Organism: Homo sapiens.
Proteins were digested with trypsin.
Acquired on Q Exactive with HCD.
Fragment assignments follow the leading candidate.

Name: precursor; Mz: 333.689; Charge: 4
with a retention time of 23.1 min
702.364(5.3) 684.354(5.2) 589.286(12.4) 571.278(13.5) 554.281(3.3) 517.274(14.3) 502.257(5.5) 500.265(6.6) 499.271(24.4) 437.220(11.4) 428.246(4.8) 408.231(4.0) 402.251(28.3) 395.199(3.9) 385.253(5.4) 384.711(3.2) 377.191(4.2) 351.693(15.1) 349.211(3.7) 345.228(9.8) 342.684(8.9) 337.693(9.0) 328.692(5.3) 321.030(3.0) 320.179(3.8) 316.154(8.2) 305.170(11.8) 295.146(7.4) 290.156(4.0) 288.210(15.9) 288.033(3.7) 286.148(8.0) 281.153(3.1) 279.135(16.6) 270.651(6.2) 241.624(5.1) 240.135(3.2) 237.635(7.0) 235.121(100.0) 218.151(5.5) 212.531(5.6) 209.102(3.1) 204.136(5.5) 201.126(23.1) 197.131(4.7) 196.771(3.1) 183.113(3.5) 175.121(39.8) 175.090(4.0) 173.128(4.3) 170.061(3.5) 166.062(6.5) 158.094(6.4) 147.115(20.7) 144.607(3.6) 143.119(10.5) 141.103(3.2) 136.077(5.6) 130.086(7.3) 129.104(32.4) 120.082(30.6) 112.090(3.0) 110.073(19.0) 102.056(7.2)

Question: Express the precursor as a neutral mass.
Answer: That works out to 1330.727 Da: (m/z − 1.00728) × 4.

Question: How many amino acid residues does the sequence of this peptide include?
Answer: 13 amino acid residues.

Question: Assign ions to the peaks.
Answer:
110.07 imm. H
112.09 imm. R-NH3
144.61 y2²⁺
158.09 y1-NH3
175.12 y1
286.15 b6-H2O²⁺
288.21 y2
295.15 b6²⁺
342.68 b7-H2O²⁺
345.23 y3
351.69 b7²⁺
402.25 y4
408.23 b8²⁺
499.27 y5-H2O
502.26 b5
517.27 y5
571.28 b6-H2O
589.29 b6
684.35 b7-H2O
702.36 b7

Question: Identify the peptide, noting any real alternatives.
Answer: GHHAVSLLDGGLR
Conf.: confident